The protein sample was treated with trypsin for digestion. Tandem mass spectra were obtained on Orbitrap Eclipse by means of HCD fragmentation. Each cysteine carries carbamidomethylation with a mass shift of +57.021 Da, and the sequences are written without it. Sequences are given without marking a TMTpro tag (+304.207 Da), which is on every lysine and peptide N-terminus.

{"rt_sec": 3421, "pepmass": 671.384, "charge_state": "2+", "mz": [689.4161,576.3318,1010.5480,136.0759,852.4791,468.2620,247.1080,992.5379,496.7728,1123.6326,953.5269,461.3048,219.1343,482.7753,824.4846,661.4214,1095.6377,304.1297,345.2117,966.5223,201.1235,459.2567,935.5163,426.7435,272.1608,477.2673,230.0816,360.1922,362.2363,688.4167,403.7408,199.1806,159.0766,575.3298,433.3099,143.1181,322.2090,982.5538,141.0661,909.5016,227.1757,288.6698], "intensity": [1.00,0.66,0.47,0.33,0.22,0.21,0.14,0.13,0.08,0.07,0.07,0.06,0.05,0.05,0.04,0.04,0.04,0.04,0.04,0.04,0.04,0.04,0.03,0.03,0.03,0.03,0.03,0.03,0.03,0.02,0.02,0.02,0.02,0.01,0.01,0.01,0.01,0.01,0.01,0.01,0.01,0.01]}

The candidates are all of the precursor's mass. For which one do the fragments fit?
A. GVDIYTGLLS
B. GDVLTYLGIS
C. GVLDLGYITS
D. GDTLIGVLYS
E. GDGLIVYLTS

The peptide is GVDIYTGLLS (A).

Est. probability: 99%
Assignments: {"y_2": 219.1343, "b_1": 362.2363, "b_2": 461.3048, "b_3": 576.3318, "b_4": 689.4161, "b_5": 852.4791, "b_6": 953.5269, "b_7": 1010.5480, "b_8": 1123.6326, "y_2-H2O": 201.1235, "b_6-H2O": 935.5163, "b_7-H2O": 992.5379, "a_2": 433.3099, "a_4": 661.4214, "a_5": 824.4846, "a_7": 982.5538, "a_8": 1095.6377, "TG-H2O internal": 141.0661, "TG internal": 159.0766, "LL-CO internal": 199.1806, "LL internal": 227.1757, "TGL internal": 272.1608, "imm(Y)": 136.0759}